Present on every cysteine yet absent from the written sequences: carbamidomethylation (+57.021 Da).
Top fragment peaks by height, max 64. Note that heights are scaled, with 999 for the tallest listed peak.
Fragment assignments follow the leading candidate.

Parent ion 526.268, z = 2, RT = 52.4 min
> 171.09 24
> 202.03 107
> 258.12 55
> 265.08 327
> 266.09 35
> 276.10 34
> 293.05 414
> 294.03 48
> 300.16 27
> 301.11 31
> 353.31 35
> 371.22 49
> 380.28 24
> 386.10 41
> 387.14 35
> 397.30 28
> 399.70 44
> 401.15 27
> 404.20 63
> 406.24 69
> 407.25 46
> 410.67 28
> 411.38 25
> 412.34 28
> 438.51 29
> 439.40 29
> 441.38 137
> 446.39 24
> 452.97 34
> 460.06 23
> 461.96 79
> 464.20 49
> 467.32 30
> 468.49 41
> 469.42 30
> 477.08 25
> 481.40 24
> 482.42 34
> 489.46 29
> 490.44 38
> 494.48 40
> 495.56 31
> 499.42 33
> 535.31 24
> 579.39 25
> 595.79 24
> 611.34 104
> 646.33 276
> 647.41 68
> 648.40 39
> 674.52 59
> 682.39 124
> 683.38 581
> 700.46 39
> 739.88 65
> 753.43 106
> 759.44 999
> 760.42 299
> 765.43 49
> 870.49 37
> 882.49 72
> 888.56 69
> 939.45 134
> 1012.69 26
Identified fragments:
| m/z | ion |
|---|---|
| 404.20 | y3 +QEK |
| 646.33 | y5 +EI |
| 759.44 | y6 +L |
| 888.56 | y7 +E |
| 293.05 | b2 +YE |
| 406.24 | b3 +L |
| 535.31 | b4 +E |
| 258.12 | y2-H2O |
| 870.49 | y7-H2O |
| 265.08 | a2 |
| 647.41 | y5 isotope |
| 760.42 | y6 isotope |
Peptide call: YELEIQEK
Assignment confidence: very high
Mods: none; Intensity explained: 48%; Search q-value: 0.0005; Taxon: Mesomycoplasma hyopneumoniae; Residues whose order the peaks leave open: Q6-K8

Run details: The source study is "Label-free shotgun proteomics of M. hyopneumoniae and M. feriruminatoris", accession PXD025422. Species in the dataset: Mesomycoplasma hyopneumoniae 232 and Mycoplasma feriruminatoris. Conditions of this sample: strain: 232; material: cells; medium: Hayflick medium without glucose with 0.5% sodium pyruvate; time: 48 h growth. Digest: trypsin. Instrument: LTQ Orbitrap Velos, CID. Fragments were measured at unit resolution, so match them within 0.5 m/z.